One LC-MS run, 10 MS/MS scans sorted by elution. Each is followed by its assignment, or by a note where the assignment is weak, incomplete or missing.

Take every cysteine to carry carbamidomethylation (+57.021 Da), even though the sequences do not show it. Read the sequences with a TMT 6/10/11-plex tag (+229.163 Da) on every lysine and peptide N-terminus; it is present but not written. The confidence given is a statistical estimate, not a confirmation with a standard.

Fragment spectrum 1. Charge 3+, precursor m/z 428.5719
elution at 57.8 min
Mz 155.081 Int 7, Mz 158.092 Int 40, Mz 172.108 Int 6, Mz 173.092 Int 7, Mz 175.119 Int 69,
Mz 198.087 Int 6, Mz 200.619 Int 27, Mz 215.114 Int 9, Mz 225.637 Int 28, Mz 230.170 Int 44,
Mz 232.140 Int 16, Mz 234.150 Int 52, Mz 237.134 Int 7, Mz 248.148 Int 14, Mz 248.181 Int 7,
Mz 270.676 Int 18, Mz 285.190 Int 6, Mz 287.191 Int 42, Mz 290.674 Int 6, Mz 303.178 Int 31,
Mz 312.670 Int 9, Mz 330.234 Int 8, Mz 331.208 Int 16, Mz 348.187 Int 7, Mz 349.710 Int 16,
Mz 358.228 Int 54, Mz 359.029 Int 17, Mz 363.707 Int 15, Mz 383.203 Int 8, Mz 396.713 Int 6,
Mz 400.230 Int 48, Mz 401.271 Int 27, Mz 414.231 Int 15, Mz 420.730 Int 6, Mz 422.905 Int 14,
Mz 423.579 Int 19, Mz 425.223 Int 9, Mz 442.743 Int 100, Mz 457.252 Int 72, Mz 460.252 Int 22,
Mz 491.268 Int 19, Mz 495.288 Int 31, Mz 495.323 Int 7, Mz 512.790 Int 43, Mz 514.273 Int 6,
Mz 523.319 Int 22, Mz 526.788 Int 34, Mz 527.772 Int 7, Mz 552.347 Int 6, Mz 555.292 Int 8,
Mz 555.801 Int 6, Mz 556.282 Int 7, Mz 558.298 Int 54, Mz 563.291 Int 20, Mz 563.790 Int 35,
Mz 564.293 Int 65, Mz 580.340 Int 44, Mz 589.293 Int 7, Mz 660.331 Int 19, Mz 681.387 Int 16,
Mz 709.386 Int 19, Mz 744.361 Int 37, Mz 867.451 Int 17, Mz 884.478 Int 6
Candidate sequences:
1. GPRGETGPAGR | 99%
Elemental formula: C50[13C]4H91N18[15N]O17
Bonds covered: 8 of 10
Protein: Collagen alpha-1(I) chain (COL1A1, P02452)
Location: 908-918
Measured neutral mass: 1282.694 Da
Stretches of unproven order: P2-R3, G4-E5
Annotated peaks:
y1	175.119
y2	232.140
y3	303.178
y4	400.230
y4^2	200.619
y5	457.252
y6	558.298
y8	744.361
b1	287.191
b3^2	270.676
b5^2	363.707
b6^2	414.231
b7	884.478
b7^2	442.743
b8^2	491.268
b9^2	526.788
y1-NH3	158.092
y2-NH3	215.114
y4-NH3	383.203
b3-NH3	523.319
b4-NH3	580.340
b4-NH3^2	290.674
b5-NH3	709.386
b7-NH3	867.451
internal-GP	155.081
cleaved tag	230.170

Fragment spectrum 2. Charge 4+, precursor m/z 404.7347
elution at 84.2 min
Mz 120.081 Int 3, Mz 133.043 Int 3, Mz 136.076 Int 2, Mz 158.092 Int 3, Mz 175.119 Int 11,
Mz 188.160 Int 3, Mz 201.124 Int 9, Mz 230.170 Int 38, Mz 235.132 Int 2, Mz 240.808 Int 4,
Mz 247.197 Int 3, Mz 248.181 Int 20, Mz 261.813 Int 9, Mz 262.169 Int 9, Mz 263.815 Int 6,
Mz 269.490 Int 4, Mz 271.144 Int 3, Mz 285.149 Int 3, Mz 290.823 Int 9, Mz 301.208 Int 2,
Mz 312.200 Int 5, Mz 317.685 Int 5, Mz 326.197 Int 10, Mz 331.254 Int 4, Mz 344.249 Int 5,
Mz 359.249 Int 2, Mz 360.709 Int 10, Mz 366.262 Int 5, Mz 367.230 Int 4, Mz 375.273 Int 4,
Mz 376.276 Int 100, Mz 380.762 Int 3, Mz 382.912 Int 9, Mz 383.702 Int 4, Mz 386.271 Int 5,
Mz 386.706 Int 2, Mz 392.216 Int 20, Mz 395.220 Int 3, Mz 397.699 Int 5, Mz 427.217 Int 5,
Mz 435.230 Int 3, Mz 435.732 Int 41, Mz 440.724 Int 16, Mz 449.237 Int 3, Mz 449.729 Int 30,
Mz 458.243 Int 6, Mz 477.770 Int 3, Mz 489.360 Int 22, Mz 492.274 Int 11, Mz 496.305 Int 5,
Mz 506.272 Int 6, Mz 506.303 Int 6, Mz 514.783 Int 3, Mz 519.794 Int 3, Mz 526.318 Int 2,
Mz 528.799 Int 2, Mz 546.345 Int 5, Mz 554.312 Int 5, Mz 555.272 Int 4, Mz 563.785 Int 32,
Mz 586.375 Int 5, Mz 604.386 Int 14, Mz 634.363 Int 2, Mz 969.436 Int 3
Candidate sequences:
1. RHQCSIDLK isolated at M+1 | 99%
Elemental formula: C63[13C]8H121N19[15N]2O19S
Bonds covered: 8 of 8
Measured neutral mass: 1614.910 Da (M+1 peak)
Stretches of unproven order: none
Annotated peaks:
y1	376.276
y2	489.360
y3	604.386
b1	386.271
b2^2	262.169
b3^2	326.197
b4^3	271.144
b5^2	449.729
b6^2	506.272
b7^2	563.785
y1-NH3	359.249
y3-H2O	586.375
b2-NH3	506.303
b3-NH3	634.363
b3-NH3^2	317.685
b4-NH3^2	397.699
b5-H2O^2	440.724
b7-NH3^2	555.272
internal-SI	201.124
imm(C(cam))	133.043
cleaved tag	230.170

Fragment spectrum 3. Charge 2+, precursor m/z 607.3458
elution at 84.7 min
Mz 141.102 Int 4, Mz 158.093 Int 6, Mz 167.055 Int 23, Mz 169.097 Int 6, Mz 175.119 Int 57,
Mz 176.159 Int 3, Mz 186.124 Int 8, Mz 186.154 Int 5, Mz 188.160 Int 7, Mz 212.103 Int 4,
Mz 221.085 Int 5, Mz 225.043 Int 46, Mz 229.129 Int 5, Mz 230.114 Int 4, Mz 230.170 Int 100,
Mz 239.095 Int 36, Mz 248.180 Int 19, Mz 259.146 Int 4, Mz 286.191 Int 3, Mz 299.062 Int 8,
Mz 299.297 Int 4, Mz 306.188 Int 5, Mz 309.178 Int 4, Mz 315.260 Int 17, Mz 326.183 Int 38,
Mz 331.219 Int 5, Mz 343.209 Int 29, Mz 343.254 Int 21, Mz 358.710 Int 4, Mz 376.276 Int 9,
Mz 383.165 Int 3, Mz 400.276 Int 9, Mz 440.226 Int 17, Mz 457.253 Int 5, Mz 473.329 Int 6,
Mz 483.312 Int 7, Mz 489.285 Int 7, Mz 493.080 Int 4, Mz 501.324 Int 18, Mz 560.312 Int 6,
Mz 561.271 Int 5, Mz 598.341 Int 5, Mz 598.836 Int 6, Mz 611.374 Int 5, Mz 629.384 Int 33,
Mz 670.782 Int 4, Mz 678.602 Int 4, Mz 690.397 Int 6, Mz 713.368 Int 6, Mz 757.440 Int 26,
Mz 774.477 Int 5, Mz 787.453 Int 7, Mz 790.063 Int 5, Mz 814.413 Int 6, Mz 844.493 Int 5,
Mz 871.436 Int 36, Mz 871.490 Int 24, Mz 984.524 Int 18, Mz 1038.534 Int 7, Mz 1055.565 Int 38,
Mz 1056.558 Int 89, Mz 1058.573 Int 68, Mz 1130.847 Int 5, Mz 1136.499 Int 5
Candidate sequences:
1. LGTQQNPAR | 99%
Elemental formula: C48[13C]4H89N16[15N]O16
Bonds covered: 7 of 8
Protein: Collagen alpha-1(V) chain (COL5A1, P20908)
Location: 1629-1637
Measured neutral mass: 1212.677 Da
Termini: one end was not made by the enzyme
Stretches of unproven order: P7-A8
Annotated peaks:
y1	175.119
y3	343.209
y4	457.253
y4^2	229.129
y6	713.368
y7	814.413
y8	871.436
b1	343.254
b2	400.276
b3	501.324
b4	629.384
b5	757.440
b6	871.490
y1-NH3	158.093
y3-NH3	326.183
y4-NH3	440.226
b3-H2O	483.312
b4-H2O	611.374
a1	315.260
a3	473.329
p-H2O^2	598.341
p-NH3^2	598.836
cleaved tag	230.170

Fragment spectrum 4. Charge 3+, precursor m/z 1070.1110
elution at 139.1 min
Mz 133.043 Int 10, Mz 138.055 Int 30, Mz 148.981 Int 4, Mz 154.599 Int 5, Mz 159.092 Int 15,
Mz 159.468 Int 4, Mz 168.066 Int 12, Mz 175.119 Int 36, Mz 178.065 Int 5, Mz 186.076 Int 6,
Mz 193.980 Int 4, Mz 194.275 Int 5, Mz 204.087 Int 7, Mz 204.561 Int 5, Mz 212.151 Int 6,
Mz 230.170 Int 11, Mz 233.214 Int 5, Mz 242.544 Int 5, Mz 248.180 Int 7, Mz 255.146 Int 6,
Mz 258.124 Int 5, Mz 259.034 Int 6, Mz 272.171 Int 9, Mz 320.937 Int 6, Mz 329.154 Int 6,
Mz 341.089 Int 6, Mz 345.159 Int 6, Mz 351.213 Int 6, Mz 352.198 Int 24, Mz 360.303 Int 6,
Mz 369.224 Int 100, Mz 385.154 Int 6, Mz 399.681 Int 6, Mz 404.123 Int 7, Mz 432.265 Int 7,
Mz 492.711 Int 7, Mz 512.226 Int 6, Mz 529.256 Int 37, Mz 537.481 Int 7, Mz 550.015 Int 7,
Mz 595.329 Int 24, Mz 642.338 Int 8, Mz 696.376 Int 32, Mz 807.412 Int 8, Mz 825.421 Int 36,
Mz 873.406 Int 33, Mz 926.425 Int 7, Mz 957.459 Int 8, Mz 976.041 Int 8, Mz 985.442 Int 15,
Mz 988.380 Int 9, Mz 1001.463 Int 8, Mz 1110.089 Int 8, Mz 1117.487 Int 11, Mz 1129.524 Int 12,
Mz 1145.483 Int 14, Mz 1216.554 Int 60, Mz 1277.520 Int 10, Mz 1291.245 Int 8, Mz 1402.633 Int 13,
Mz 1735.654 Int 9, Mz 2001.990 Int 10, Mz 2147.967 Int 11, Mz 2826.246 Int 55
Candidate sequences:
1. TTYTECCCQDGEAWSQQCALCPPR isolated at M+1 | 75%
2. TTYTECCCQ[Deamidated]DGEAWSQQCALCPPR | 25%
Either deamidation, or the instrument picked a heavier isotope.
Protein: Latent-transforming growth factor beta-binding protein 2 (LTBP2, Q14767)
Location: 1604-1627
Measured neutral mass: 3207.311 Da (M+1 peak)
Annotated peaks under the best match:
y1	175.119
y2	272.171
y3	369.224
y4	529.256
y5	642.338
y7	873.406
y8	1001.463
y9	1129.524
y10	1216.554
y11	1402.633
b2	432.265
b3	595.329
b4	696.376
b5	825.421
b6	985.442
b7	1145.483
y2-NH3	255.146
y3-H2O	351.213
y3-NH3	352.198
y4-NH3	512.226
b5-H2O	807.412
a6	957.459
a7	1117.487
internal-AW	258.124
internal-CAL	345.159
internal-CQD	404.123
imm(C(cam))	133.043
imm(W)	159.092
cleaved tag	230.170

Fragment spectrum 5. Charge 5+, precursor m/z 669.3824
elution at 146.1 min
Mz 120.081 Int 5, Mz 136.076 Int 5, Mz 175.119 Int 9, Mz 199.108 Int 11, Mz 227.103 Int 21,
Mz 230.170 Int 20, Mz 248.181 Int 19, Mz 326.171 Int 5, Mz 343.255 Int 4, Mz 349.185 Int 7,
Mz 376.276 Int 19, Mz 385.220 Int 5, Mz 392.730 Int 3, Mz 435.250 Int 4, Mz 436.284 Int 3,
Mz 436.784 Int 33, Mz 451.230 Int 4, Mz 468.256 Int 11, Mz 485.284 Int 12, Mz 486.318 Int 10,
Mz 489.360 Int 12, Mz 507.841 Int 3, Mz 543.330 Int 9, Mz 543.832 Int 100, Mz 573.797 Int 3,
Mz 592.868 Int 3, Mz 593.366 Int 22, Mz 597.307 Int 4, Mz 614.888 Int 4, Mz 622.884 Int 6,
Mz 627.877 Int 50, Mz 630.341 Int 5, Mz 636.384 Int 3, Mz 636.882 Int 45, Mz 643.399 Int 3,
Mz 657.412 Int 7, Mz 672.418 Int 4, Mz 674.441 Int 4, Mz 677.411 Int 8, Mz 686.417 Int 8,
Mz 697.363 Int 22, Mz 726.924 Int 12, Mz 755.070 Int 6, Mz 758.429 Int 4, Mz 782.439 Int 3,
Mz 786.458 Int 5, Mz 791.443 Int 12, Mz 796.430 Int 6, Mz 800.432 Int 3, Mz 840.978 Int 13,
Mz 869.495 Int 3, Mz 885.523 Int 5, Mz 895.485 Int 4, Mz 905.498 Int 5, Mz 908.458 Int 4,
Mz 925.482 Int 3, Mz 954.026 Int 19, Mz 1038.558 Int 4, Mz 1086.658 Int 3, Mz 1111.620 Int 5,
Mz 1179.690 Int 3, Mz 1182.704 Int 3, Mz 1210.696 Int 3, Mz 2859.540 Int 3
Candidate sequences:
1. IKGDVDVSVPEVEGKLEVPDM[Oxidation]NIR isolated at M+1 | 65%
2. IKGDVDVSVP[Oxidation]EVEGKLEVPDMNIR isolated at M+1 | 10%
3. IKGDVDVSVPEVEGKLEVP[Oxidation]DMNIR isolated at M+1 | 10%
Positional isomers that this scan does not fully resolve.
Protein: Neuroblast differentiation-associated protein AHNAK (AHNAK, Q09666)
Location: 2467-2490
Measured neutral mass: 3341.876 Da (M+1 peak)
Annotated peaks under the best match:
y1	175.119
b1	343.255
b4^2	436.784
b5^2	486.318
b6	1086.658
b6^2	543.832
b7^2	593.366
b8^2	636.882
b9^2	686.417
y3-NH3	385.220
y4-CH4SO	485.284
y6-CH4SO	697.363
y7-CH4SO	796.430
y9-CH4SO	1038.558
b8-H2O^2	627.877
b9-H2O^2	677.411
internal-PE-CO	199.108
internal-PE	227.103
internal-VPE	326.171
internal-VEGK	643.399
internal-EGKL	657.412
internal-PEVEGK	869.495
cleaved tag	230.170

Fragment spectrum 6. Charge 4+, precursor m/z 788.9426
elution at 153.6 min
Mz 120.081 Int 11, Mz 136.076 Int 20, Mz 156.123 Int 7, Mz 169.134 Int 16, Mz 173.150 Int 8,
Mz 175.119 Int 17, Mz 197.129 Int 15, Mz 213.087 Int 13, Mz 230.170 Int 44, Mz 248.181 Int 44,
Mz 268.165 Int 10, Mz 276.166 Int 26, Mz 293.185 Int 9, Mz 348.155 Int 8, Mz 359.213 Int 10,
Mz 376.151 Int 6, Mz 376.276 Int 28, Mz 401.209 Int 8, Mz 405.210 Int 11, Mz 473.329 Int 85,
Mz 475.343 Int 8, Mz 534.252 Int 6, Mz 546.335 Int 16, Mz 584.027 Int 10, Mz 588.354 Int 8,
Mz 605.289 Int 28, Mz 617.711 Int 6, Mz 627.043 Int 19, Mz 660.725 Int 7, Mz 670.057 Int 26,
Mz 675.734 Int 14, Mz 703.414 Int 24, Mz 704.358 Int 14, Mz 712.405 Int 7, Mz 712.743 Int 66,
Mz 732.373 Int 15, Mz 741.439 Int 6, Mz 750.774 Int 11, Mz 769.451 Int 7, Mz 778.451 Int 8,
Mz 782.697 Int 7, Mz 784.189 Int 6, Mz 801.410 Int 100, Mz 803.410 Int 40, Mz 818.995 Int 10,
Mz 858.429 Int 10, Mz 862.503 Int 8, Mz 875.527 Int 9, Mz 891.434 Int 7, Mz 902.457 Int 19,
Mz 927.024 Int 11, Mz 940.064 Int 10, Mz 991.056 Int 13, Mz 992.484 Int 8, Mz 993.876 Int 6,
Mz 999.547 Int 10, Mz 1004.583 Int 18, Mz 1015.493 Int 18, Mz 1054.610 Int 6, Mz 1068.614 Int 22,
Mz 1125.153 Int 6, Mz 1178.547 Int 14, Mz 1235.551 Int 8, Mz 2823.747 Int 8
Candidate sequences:
1. ELKAYKSELEEQLTPVAEETR isolated at M+2 | 99%
Elemental formula: C131[13C]12H235N30[15N]3O45
Bonds covered: 14 of 20
Protein: Apolipoprotein E (APOE, P02649)
Location: 88-108
Measured neutral mass: 3151.741 Da (M+2 peak)
Stretches of unproven order: L2-E8
Annotated peaks:
y1	175.119
y2	276.166
y3	405.210
y4	534.252
y5	605.289
y6	704.358
y7	801.410
y7^2	401.209
y8	902.457
b1	359.213
b8^2	818.995
b8^3	546.335
b9^3	584.027
b10^2	940.064
b10^3	627.043
b11^2	1004.583
b11^3	670.057
b12^2	1068.614
b12^3	712.743
b13^2	1125.153
p-NH3^4	784.189
internal-PV-CO	169.134
internal-PV	197.129
internal-PVA	268.165
imm(Y)	136.076
cleaved tag	230.170

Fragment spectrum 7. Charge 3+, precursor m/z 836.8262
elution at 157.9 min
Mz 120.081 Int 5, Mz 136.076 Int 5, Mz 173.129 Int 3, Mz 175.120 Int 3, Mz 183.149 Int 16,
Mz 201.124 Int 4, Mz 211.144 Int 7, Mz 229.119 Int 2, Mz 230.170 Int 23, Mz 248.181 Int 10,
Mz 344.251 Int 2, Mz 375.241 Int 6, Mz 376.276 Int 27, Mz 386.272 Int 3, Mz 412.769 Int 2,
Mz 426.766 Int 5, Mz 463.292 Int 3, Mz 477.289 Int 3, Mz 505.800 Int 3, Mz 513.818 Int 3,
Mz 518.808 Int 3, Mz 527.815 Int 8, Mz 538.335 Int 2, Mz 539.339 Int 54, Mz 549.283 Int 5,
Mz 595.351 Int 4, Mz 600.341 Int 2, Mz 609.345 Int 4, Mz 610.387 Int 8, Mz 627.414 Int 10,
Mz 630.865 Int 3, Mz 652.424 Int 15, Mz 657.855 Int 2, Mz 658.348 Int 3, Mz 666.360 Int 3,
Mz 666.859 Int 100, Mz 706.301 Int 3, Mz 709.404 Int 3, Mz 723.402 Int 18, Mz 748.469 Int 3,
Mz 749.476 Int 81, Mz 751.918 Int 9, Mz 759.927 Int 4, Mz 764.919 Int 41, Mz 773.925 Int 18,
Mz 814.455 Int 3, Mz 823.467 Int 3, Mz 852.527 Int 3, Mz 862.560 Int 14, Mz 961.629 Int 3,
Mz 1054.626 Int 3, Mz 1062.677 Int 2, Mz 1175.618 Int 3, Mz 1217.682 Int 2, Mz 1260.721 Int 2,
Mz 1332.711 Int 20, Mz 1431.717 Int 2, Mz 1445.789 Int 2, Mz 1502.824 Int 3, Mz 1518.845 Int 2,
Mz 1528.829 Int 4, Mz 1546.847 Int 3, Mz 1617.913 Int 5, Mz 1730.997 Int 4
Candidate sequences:
1. RLQPQTTYDITVLPIYK isolated at M+1 | 99%
Elemental formula: C111[13C]8H193N25[15N]2O31
Bonds covered: 14 of 16
Protein: Collagen alpha-1(XII) chain (COL12A1, Q99715)
Location: 1054-1070
Measured neutral mass: 2507.457 Da (M+1 peak)
Stretches of unproven order: L2-Q3, P4-Q5
Annotated peaks:
y1	376.276
y2	539.339
y3	652.424
y4	749.476
y4^2	375.241
y5	862.560
y6	961.629
y7	1062.677
b1	386.272
b3	627.414
b5	852.527
b5^2	426.766
b6^2	477.289
b7	1054.626
b7^2	527.815
b8	1217.682
b8^2	609.345
b9	1332.711
b9^2	666.859
b10	1445.789
b10^2	723.402
b11	1546.847
b11^2	773.925
b12^2	823.467
b3-NH3	610.387
b7-H2O^2	518.808
b8-H2O^2	600.341
b9-H2O^2	657.855
b9-NH3^2	658.348
b11-H2O	1528.829
b11-H2O^2	764.919
b12-H2O^2	814.455
a11	1518.845
internal-TV-CO	173.129
internal-LP-CO	183.149
internal-TV	201.124
internal-LP	211.144
internal-DI	229.119
internal-PQTTYD	706.301
imm(Y)	136.076
cleaved tag	230.170

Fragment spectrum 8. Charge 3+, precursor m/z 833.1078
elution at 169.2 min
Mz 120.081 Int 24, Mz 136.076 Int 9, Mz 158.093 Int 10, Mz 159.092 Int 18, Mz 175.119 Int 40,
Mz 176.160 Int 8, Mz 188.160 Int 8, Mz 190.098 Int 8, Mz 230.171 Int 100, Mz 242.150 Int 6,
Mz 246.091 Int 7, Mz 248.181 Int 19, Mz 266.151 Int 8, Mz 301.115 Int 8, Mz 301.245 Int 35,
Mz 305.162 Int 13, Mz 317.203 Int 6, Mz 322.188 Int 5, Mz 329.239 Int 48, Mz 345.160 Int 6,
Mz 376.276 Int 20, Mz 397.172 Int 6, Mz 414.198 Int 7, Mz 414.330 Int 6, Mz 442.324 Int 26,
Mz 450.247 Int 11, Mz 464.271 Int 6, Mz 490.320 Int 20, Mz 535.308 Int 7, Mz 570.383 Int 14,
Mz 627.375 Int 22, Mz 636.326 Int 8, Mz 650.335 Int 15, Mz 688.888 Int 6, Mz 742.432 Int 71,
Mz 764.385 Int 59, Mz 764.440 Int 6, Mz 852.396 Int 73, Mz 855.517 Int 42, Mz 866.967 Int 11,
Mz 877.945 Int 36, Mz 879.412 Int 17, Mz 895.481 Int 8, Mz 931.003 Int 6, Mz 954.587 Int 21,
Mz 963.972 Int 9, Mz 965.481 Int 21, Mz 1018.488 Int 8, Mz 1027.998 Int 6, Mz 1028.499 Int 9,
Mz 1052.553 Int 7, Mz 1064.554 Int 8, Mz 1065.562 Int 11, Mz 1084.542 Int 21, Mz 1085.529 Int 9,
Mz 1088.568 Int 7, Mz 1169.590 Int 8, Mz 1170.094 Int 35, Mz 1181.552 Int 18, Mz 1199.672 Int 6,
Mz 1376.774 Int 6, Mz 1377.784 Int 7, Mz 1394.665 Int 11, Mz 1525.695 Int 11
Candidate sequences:
1. VLQGDLVMNVYRDGAWGAFR isolated at M+1 | 99%
Elemental formula: C110[13C]4H175N30[15N]O30S
Bonds covered: 15 of 19
Protein: Fatty acid synthase (FASN, P49327)
Location: 1496-1515
Measured neutral mass: 2496.302 Da (M+1 peak)
Stretches of unproven order: G4-D5, M8-N9, V10-R12
Annotated peaks:
y1	175.119
y2	322.188
y4	450.247
y5	636.326
y7	764.385
y8	879.412
y15^2	877.945
y17^2	963.972
y18^2	1027.998
y19^2	1084.542
b1	329.239
b2	442.324
b3	570.383
b5	742.432
b6	855.517
b7	954.587
b9	1199.672
b13^2	866.967
b14^2	895.481
b15^2	931.003
b17^2	1052.553
y1-NH3	158.093
y2-NH3	305.162
y9-NH3	1018.488
y10-NH3	1181.552
y12-NH3	1394.665
y13-NH3	1525.695
a1	301.245
a2	414.330
internal-LQ	242.150
internal-MN	246.091
internal-QGD	301.115
internal-VMN	345.160
internal-LQGD	414.198
imm(F)	120.081
imm(Y)	136.076
imm(W)	159.092
cleaved tag	230.171
y18^2 iso1	1028.499

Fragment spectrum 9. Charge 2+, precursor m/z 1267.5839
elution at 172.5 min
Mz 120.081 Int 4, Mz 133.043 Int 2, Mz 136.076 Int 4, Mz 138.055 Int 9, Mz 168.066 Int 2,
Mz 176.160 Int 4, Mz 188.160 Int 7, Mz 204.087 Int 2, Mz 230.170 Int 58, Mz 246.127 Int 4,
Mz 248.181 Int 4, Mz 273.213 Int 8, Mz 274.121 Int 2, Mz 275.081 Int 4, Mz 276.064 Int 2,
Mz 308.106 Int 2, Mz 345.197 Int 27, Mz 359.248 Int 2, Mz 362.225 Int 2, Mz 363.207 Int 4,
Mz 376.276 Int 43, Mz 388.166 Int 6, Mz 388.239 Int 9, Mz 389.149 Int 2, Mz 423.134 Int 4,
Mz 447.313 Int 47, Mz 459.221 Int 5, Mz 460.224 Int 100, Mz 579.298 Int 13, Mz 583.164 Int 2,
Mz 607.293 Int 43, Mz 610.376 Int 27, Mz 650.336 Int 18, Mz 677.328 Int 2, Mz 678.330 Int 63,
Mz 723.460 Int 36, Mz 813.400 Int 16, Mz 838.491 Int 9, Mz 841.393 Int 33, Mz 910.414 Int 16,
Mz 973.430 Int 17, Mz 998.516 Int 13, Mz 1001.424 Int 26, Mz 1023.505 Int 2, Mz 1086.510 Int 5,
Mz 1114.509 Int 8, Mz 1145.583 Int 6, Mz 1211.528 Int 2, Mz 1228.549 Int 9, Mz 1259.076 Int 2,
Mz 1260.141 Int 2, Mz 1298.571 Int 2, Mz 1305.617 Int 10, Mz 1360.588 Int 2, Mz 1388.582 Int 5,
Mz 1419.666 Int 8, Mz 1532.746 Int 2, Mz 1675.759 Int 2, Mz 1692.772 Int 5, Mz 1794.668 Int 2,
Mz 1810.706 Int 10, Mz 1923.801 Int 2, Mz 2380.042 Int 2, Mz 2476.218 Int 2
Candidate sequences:
1. DDFAYCLNCFCDLYAK isolated at M+1 | 99%
Elemental formula: C107[13C]8H167N23[15N]2O33S3
Bonds covered: 15 of 15
Protein: Four and a half LIM domains protein 2 (FHL2, Q14192)
Location: 204-219
Measured neutral mass: 2533.153 Da (M+1 peak)
Stretches of unproven order: none
Annotated peaks:
y1	376.276
y2	447.313
y3	610.376
y4	723.460
y5	838.491
y6	998.516
y7	1145.583
y8	1305.617
y9	1419.666
y10	1532.746
y11	1692.772
b1	345.197
b2	460.224
b3	607.293
b4	678.330
b5	841.393
b6	1001.424
b7	1114.509
b8	1228.549
b9	1388.582
b12	1810.706
b13	1923.801
y1-NH3	359.248
y11-NH3	1675.759
b8-NH3	1211.528
a3	579.298
a4	650.336
a5	813.400
a6	973.430
a7	1086.510
a9	1360.588
internal-CL-CO	246.127
internal-CL	274.121
internal-NC	275.081
internal-CD	276.064
internal-CF	308.106
internal-CLN	388.166
internal-CDL	389.149
internal-FCD	423.134
internal-CFCD	583.164
imm(F)	120.081
imm(C(cam))	133.043
imm(Y)	136.076
cleaved tag	230.170

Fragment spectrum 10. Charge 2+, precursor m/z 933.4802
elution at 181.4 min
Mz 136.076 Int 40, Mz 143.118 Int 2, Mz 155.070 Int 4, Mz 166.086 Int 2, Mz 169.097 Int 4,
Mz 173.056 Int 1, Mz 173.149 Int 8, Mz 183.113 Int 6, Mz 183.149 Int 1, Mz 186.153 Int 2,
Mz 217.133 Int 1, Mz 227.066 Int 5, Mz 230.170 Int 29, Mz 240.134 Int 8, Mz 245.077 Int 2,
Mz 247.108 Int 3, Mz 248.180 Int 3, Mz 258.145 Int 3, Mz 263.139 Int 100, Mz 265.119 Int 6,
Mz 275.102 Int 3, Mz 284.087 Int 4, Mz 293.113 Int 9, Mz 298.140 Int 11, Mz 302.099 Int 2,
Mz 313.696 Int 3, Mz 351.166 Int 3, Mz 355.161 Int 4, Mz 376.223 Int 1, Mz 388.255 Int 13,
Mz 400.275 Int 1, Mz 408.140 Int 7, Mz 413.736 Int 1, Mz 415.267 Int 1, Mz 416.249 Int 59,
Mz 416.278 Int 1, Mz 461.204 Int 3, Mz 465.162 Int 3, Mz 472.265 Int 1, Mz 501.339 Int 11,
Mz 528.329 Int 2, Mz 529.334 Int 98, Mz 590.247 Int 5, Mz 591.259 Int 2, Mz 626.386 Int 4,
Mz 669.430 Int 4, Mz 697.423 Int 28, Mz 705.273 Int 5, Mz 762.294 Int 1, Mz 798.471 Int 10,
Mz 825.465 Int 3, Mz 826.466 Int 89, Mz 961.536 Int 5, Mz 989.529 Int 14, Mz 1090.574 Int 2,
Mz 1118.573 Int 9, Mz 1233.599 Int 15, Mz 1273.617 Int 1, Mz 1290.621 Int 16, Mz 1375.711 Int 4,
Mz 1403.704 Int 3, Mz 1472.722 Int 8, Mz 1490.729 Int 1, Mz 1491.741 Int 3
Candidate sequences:
1. WLPAEYEDGLSLPF | 99%
Elemental formula: C87[13C]4H129N16[15N]O25
Bonds covered: 13 of 13
Measured neutral mass: 1864.946 Da
Termini: one end was not made by the enzyme
Stretches of unproven order: none
Annotated peaks:
y1	166.086
y2	263.139
y3	376.223
b1	416.249
b2	529.334
b3	626.386
b4	697.423
b5	826.466
b6	989.529
b7	1118.573
b8	1233.599
b9	1290.621
b10	1403.704
b11	1490.729
b11-H2O	1472.722
a1	388.255
a2	501.339
a4	669.430
a5	798.471
a6	961.536
a7	1090.574
a10	1375.711
internal-PA	169.097
internal-DG	173.056
internal-ED-H2O	227.066
internal-GLS-H2O	240.134
internal-ED	245.077
internal-GLS	258.145
internal-EY-CO	265.119
internal-EY-H2O	275.102
internal-EDG-H2O	284.087
internal-EY	293.113
internal-PAE	298.140
internal-EDG	302.099
internal-YED	408.140
internal-PAEY	461.204
internal-YEDG	465.162
internal-PAEYE	590.247
internal-PAEYED	705.273
imm(Y)	136.076
cleaved tag	230.170

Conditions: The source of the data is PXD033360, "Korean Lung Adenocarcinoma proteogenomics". The sample was prepared from Homo sapiens. The sample: material: lung tissue; clinical group: never-smoker lung adenocarcinoma without EGFR or ALK alteration; extract: tryptic peptides, high-pH reversed-phase fraction, global proteome; fraction: 19. Proteolytic enzyme: trypsin. MS2 spectra: HCD, acquired on Q Exactive.